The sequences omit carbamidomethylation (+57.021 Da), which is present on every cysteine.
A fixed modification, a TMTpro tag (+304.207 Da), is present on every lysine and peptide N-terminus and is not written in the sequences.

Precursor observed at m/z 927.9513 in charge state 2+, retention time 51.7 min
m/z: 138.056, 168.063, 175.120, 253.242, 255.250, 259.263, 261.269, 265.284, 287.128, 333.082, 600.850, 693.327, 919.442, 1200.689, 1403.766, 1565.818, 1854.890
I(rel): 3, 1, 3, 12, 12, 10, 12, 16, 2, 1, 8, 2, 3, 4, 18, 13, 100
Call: TSGASNPQDSALCSR (60%)
Neutral mass: 1853.888 Da
Explained peaks: y1 175.120, y6 693.327, p-NH3(2+) 919.442, p 1854.890

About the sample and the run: This one is from Cricetulus griseus. The sample: run type: fraction series; strain: CHO-K1 GS; material: cells; extract: tryptic peptides, high pH reversed-phase fraction; fraction: fraction 2. Cleavage enzyme: trypsin. Data acquired on timsTOF Pro.